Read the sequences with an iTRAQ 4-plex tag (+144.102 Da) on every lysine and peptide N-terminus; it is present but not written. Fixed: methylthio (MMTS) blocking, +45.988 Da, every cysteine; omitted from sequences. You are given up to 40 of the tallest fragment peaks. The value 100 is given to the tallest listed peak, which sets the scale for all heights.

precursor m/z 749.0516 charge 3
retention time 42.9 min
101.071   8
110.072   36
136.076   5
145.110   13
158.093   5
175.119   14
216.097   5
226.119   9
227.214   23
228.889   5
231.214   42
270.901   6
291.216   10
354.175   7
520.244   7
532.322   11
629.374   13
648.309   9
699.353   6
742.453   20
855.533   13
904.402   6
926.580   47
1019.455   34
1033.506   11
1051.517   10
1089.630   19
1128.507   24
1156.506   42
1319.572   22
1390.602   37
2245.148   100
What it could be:
#1 SGSGSQQQDHYALLGLGNLR (confidence 0.90)
Modified residues: only the fixed ones
Molecular formula: C92[13C]3H153N30[15N]O32
Theoretical neutral mass: 2244.1369 Da
Explained intensity: 76%
Cleavages seen: 9 of 19
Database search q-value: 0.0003
Order not shown by the fragments: S1-S5, Q7-D9, G15-L19
Peak annotations: 101.071 -> imm Q | 110.072 -> imm H | 136.076 -> imm Y | 145.110 -> whole tag | 158.093 -> y1-NH3 | 175.119 -> y1 | 216.097 -> int. SQ | 520.244 -> b5 | 629.374 -> y6 | 648.309 -> b6 | 742.453 -> y7 | 855.533 -> y8 | 926.580 -> y9 | 1019.455 -> b9 | 1089.630 -> y10 | 1128.507 -> a10 | 1156.506 -> b10 | 1319.572 -> b11 | 1390.602 -> b12 | 2245.148 -> precursor

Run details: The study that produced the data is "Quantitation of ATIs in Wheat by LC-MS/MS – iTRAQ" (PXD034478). The study's record names Triticum aestivum and Triticum turgidum subsp. durum. Recorded for this sample: material: wholemeal flour (grain); extract: total extractable protein (50% 1-propanol, Tris-HCl, DTT), tryptic peptides; itraq mix: control cultivar (114, 116) and ATI-silenced line (115, 117). Protease for the digest: trypsin. For these measurements the instrument was Q Exactive HF.